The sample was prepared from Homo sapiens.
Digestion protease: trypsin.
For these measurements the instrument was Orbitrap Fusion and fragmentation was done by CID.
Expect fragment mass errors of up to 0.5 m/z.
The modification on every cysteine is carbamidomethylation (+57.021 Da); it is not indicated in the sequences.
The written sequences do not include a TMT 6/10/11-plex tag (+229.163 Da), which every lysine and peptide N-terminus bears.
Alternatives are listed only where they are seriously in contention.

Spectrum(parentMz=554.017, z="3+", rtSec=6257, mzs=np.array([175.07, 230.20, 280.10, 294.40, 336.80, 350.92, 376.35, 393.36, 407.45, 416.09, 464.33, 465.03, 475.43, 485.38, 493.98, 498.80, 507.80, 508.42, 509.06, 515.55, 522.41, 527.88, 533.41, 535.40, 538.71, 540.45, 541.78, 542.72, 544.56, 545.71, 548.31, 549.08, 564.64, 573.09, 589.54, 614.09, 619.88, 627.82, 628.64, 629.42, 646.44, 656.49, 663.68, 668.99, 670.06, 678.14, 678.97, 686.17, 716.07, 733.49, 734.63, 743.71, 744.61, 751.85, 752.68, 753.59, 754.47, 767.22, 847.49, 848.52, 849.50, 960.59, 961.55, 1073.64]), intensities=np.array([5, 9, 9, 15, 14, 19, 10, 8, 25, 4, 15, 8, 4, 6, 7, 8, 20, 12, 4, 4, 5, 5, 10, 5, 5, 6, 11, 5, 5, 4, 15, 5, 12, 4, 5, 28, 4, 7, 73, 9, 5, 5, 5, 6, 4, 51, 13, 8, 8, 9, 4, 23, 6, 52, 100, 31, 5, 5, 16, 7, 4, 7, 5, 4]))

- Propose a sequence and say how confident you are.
  KILNSIQVMR, probability 99%

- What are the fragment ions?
  175.07 y1+ +R, 533.41 y4+ +QVM, 646.44 y5+ +I, 733.49 y6+ +S, 847.49 y7+ +N, 960.59 y8+ +L, 1073.64 y9+ +I, 294.40 b1++ +K, 350.92 b2++ +I, 407.45 b3++ +L, 464.33 b4++ +N, 507.80 b5++ +S, 564.64 b6++ +I, 628.64 b7++ +Q, 678.14 b8++ +V, 743.71 b9++ +M, 498.80 b5-H2O++, 548.31 precursor-H2O+++, 734.63 y6+ iso1, 848.52 y7+ iso1, 961.55 y8+ iso1

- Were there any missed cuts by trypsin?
  Cleavage did not occur after K1; the total is 1.

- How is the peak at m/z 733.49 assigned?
  The m/z 733.49 peak is y6+, meaning the last 6 residues (SIQVMR), charge 1+.

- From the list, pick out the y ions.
  y1, y4, y5, y6, y7, y8 and y9.